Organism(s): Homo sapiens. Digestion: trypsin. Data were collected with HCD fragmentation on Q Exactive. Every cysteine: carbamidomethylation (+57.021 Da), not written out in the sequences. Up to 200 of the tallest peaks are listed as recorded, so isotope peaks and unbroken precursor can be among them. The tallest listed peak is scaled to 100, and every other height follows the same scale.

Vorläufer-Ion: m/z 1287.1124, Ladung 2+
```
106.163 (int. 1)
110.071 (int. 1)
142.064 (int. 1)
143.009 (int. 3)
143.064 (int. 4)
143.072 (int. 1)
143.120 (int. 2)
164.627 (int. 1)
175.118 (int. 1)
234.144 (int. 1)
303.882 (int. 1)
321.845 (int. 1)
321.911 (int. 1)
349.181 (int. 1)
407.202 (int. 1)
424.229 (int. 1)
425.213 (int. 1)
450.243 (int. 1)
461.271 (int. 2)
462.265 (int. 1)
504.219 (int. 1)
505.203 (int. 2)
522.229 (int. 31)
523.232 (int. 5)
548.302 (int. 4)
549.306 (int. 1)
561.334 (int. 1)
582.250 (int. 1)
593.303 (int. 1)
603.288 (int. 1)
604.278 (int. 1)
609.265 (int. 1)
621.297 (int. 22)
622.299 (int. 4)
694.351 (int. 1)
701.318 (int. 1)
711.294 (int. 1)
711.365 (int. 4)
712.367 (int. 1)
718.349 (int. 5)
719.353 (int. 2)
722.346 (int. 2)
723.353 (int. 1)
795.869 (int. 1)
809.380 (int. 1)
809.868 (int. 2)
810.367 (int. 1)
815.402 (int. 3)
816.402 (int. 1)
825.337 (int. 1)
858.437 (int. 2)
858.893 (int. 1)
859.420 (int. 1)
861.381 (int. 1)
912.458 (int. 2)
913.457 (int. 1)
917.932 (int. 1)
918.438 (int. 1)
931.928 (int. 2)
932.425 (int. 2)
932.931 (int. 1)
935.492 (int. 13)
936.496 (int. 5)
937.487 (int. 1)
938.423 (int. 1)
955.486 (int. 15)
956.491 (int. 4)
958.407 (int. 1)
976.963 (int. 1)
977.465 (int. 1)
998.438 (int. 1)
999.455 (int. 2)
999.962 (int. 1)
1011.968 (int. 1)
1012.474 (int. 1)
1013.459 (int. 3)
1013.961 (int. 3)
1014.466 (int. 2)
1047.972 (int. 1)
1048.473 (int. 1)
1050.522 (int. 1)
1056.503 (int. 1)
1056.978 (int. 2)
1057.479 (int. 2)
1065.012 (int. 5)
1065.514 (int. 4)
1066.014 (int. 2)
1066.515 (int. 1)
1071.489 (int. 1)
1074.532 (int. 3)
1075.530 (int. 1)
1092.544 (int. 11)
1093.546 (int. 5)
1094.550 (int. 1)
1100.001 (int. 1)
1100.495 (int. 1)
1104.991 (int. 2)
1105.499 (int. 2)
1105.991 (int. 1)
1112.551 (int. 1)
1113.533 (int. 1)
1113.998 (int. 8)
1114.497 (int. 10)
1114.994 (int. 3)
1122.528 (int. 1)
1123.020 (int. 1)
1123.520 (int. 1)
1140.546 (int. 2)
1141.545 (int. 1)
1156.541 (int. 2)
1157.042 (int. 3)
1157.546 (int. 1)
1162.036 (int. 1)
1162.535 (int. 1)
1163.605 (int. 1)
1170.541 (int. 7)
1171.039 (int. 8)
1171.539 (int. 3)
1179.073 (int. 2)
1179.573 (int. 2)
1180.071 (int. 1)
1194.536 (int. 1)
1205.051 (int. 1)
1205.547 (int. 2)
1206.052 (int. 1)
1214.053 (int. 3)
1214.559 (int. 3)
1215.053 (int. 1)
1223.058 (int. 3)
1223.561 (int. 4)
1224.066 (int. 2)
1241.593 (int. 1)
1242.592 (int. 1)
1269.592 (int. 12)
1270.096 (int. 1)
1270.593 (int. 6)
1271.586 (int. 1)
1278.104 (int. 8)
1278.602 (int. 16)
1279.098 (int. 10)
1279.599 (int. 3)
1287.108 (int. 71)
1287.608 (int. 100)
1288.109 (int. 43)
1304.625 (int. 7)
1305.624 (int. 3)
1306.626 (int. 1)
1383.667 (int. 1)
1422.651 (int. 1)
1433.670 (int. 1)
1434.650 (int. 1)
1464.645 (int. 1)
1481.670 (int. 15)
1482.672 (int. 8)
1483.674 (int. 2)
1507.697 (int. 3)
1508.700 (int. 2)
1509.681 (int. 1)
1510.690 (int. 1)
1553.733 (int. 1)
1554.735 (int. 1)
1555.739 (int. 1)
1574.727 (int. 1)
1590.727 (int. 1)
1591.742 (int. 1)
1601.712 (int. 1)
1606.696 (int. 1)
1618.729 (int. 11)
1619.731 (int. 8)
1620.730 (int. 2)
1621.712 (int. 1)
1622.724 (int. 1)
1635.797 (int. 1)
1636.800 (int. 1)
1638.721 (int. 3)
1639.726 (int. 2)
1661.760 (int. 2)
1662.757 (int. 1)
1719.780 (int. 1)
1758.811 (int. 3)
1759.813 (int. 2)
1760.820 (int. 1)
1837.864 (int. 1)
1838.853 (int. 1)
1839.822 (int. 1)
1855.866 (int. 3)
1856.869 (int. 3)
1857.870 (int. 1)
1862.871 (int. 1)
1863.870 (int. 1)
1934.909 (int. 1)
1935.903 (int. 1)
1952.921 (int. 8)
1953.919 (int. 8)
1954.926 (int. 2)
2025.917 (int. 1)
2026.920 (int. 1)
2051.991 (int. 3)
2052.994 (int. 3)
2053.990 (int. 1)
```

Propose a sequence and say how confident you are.
* RSYDVPPPPMEPDHPFYSNISK	confident

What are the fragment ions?
y(2) 234.144
y(4) 461.271
y(5) 548.302
y(6) 711.365
y(7) 858.437
y(8) 955.486
y(9) 1092.544
y(11) 1304.625
y(12) 1433.670
y(14) 1661.760
y(15) 1758.811
y(16) 1855.866
y(17) 1952.921
y(17) 2+ 976.963
y(18) 2051.991
b(3) 407.202
b(4) 522.229
b(5) 621.297
b(6) 718.349
b(7) 815.402
b(8) 912.458
b(10) 1140.546
b(11) 1269.592
b(13) 1481.670
b(14) 1618.729
b(14) 2+ 809.868
b(16) 2+ 931.928
b(17) 2025.917
b(17) 2+ 1013.459
b(18) 2+ 1056.978
b(19) 2+ 1113.998
b(20) 2+ 1170.541
b(21) 2+ 1214.053
y(9)-H2O 1074.532
y(16)-H2O 1837.864
y(16)-NH3 1838.853
y(17)-H2O 1934.909
y(20)-H2O 2+ 1156.541
b(4)-H2O 504.219
b(4)-NH3 505.203
b(5)-H2O 603.288
b(6)-NH3 701.318
b(10)-H2O 1122.528
b(13)-NH3 1464.645
b(14)-NH3 1601.712
b(18)-H2O 2+ 1047.972
b(19)-H2O 2+ 1104.991
b(20)-NH3 2+ 1162.036
b(21)-H2O 2+ 1205.051
a(5) 593.303
a(10) 1112.551
a(11) 1241.593
a(14) 1590.727
precursor-H2O 2+ 1278.104
precursor-NH3 2+ 1278.602
precursor 2+ 1287.108
int. PFYSN 609.265
int. PFYSNI 722.346
Imm-H 110.071
b(4) M+1 523.232
y(5) M+1 549.306
b(5) M+1 622.299
y(6) M+1 712.367
b(6) M+1 719.353
int. PFYSNI M+1 723.353
b(14) 2+ M+1 810.367
b(7) M+1 816.402
b(8) M+1 913.457
b(16) 2+ M+1 932.425
b(16) 2+ M+2 932.931
y(8) M+1 956.491
y(17) 2+ M+1 977.465
b(17) 2+ M+1 1013.961
b(17) 2+ M+2 1014.466
b(18)-H2O 2+ M+1 1048.473
b(18) 2+ M+1 1057.479
y(9)-H2O M+1 1075.530
y(9) M+1 1093.546
y(9) M+2 1094.550
b(19)-H2O 2+ M+1 1105.499
b(19)-H2O 2+ M+2 1105.991
b(19) 2+ M+1 1114.497
b(19) 2+ M+2 1114.994
b(10) M+1 1141.545
y(20)-H2O 2+ M+1 1157.042
y(20)-H2O 2+ M+2 1157.546
b(20)-NH3 2+ M+1 1162.535
b(20) 2+ M+1 1171.039
b(20) 2+ M+2 1171.539
b(21)-H2O 2+ M+1 1205.547
b(21)-H2O 2+ M+2 1206.052
b(21) 2+ M+1 1214.559
b(21) 2+ M+2 1215.053
a(11) M+1 1242.592
b(11) M+1 1270.593
b(11) M+2 1271.586
precursor-NH3 2+ M+1 1279.098
precursor-NH3 2+ M+2 1279.599
precursor 2+ M+1 1287.608
precursor 2+ M+2 1288.109
y(11) M+1 1305.624
y(11) M+2 1306.626
b(13) M+1 1482.672
b(13) M+2 1483.674
a(14) M+1 1591.742
b(14) M+1 1619.731
b(14) M+2 1620.730
y(14) M+1 1662.757
y(15) M+1 1759.813
y(15) M+2 1760.820
y(16) M+1 1856.869
y(16) M+2 1857.870
y(17)-H2O M+1 1935.903
y(17) M+1 1953.919
y(17) M+2 1954.926
b(17) M+1 2026.920
y(18) M+1 2052.994
y(18) M+2 2053.990

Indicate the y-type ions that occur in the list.
y2, y4, y5, y6, y7, y8, y9, y11, y12, y14, y15, y16, y17 and y18.

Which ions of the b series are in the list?
b3, b4, b5, b6, b7, b8, b10, b11, b13, b14, b16, b17, b18, b19, b20 and b21.

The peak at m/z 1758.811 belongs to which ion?
The ion y(15) gives the peak at m/z 1758.811; it corresponds to the last 15 residues (PPMEPDHPFYSNISK), charge 1+.

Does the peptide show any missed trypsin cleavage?
The enzyme failed to cut after R1, giving a count of 1.